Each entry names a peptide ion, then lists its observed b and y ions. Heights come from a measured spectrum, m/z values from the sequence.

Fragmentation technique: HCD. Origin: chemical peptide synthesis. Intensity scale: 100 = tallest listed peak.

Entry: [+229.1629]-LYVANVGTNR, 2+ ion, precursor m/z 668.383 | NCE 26
{175.119, 48} (y1)
{289.162, 4} (y2)
{343.254, 79} (b1)
{447.231, 11} (y4)
{506.318, 40} (b2)
{546.299, 7} (y5)
{605.386, 34} (b3)
{676.423, 20} (b4)
{731.379, 39} (y7)
{790.466, 30} (b5)
{830.448, 41} (y8)
{889.534, 30} (b6)
{946.556, 15} (b7)
{993.511, 100} (y9)
{1047.604, 12} (b8)
{1161.646, 19} (b9)

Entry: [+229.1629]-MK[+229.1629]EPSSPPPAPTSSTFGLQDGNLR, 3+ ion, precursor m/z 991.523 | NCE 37
{175.119, 17} (y1)
{288.203, 4} (y2)
{359.738, 4} (b2++)
{361.211, 9} (b1)
{402.246, 2} (y3)
{424.259, 53} (b3++)
{459.267, 100} (y4)
{472.786, 12} (b4++)
{516.302, 30} (b5++)
{559.818, 66} (b6++)
{574.294, 10} (y5)
{608.344, 21} (b7++)
{656.870, 11} (b8++)
{702.353, 10} (y6)
{705.397, 4} (b9++)
{718.469, 16} (b2)
{740.915, 8} (b10++)
{746.873, 5} (y14++)
{782.392, 2} (y15++)
{789.442, 1} (b11++)
{815.437, 5} (y7)
{830.918, 2} (y16++)
{847.511, 38} (b3)
{872.458, 23} (y8)
{879.444, 23} (y17++)
{927.971, 4} (y18++)
{944.564, 5} (b4)
{1019.527, 14} (y9)
{1031.596, 15} (b5)
{1118.628, 31} (b6)
{1207.607, 9} (y11)
{1215.681, 1} (b7)
{1294.639, 11} (y12)
{1395.686, 7} (y13)
{1480.823, 3} (b10)
{1492.739, 28} (y14)
{1563.776, 5} (y15)
{1660.829, 13} (y16)
{1757.882, 7} (y17)

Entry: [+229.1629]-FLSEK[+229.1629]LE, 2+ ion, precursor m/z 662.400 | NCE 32
{377.239, 70} (b1)
{490.323, 44} (b2)
{532.331, 70} (b5++)
{577.355, 14} (b3)
{588.873, 100} (b6++)
{618.402, 31} (y3)
{706.397, 33} (b4)
{747.445, 18} (y4)
{834.477, 65} (y5)
{947.561, 64} (y6)

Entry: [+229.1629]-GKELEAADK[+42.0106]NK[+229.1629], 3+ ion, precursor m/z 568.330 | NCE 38
{272.668, 2} (b3++)
{287.192, 1} (b1)
{329.210, 2} (b4++)
{330.716, 12} (y3++)
{376.276, 69} (y1)
{388.229, 3} (y4++)
{393.732, 5} (b5++)
{415.287, 24} (b2)
{423.748, 2} (y5++)
{429.250, 4} (b6++)
{490.319, 100} (y2)
{522.282, 2} (b8++)
{544.329, 59} (b3)
{657.413, 18} (b4)
{660.424, 37} (y3)
{775.451, 42} (y4)
{786.456, 34} (b5)
{846.488, 20} (y5)
{857.493, 15} (b6)
{917.525, 11} (y6)
{928.530, 7} (b7)
{1043.557, 9} (b8)
{1046.568, 3} (y7)

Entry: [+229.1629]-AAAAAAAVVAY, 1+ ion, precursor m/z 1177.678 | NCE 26
{301.207, 2} (b1)
{372.244, 3} (b2)
{443.282, 7} (b3)
{514.319, 14} (b4)
{585.356, 22} (b5)
{656.393, 36} (b6)
{727.430, 65} (b7)
{826.498, 100} (b8)
{925.567, 85} (b9)
{996.604, 48} (b10)

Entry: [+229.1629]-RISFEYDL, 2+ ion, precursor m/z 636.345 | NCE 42
{132.102, 27} (y1)
{247.129, 19} (y2)
{367.232, 12} (b4++)
{386.271, 22} (b1)
{410.192, 2} (y3)
{431.753, 100} (b5++)
{499.355, 3} (b2)
{513.284, 16} (b6++)
{570.798, 48} (b7++)
{586.387, 8} (b3)
{733.456, 13} (b4)
{862.498, 47} (b5)
{1025.562, 2} (b6)
{1140.589, 7} (b7)

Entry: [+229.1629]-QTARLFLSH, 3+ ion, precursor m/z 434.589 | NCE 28
{120.081, 3} (immonium F)
{156.077, 61} (y1)
{243.109, 10} (y2)
{343.711, 6} (b4++)
{356.193, 2} (y3)
{358.229, 2} (b1)
{400.253, 2} (b5++)
{459.276, 4} (b2)
{473.787, 17} (b6++)
{503.261, 3} (y4)
{530.329, 36} (b7++)
{573.845, 100} (b8++)
{616.345, 3} (y5)
{944.531, 2} (y8)
{946.567, 2} (b6)

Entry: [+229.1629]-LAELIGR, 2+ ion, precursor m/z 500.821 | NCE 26
{175.119, 62} (y1)
{232.140, 10} (y2)
{343.254, 42} (b1)
{345.224, 6} (y3)
{414.291, 13} (b2)
{458.309, 65} (y4)
{543.334, 85} (b3)
{587.351, 11} (y5)
{656.418, 100} (b4)
{658.388, 70} (y6)
{769.502, 77} (b5)
{826.524, 61} (b6)

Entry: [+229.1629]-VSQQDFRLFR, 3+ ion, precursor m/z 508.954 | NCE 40
{175.119, 30} (y1)
{296.190, 3} (y4++)
{322.187, 12} (y2)
{329.239, 23} (b1)
{369.724, 100} (y5++)
{416.271, 21} (b2)
{427.238, 1} (y6++)
{435.271, 25} (y3)
{544.329, 15} (b3)
{545.796, 6} (b7++)
{555.296, 1} (y8++)
{598.812, 8} (y9++)
{602.338, 1} (b8++)
{672.388, 5} (b4)
{675.872, 3} (b9++)
{738.441, 3} (y5)
{787.415, 26} (b5)
{934.483, 2} (b6)

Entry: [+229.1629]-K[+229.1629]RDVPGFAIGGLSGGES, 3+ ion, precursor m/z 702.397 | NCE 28
{106.050, 7} (y1)
{235.092, 9} (y2)
{292.114, 6} (y3)
{349.135, 12} (y4)
{429.782, 22} (b3++)
{436.167, 18} (y5)
{479.316, 9} (b4++)
{549.251, 4} (y6)
{556.353, 2} (b6++)
{606.273, 2} (y7)
{629.887, 13} (b7++)
{663.294, 10} (y8)
{665.406, 37} (b8++)
{721.948, 74} (b9++)
{750.459, 30} (b10++)
{776.378, 2} (y9)
{778.969, 87} (b11++)
{835.511, 100} (b12++)
{858.556, 5} (b3)
{879.027, 66} (b13++)
{907.538, 34} (b14++)
{936.049, 65} (b15++)
{1000.570, 15} (b16++)
{1247.627, 2} (y14)

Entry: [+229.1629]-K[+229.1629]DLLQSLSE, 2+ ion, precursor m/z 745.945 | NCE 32
{148.060, 3} (y1)
{235.092, 18} (y2)
{348.177, 2} (y3)
{435.209, 1} (y4)
{464.815, 20} (b4++)
{528.845, 64} (b5++)
{563.267, 2} (y5)
{572.361, 100} (b6++)
{587.428, 3} (b1)
{628.903, 51} (b7++)
{672.419, 35} (b8++)
{702.455, 9} (b2)
{815.539, 5} (b3)
{928.623, 8} (b4)
{1056.682, 6} (b5)
{1143.714, 3} (b6)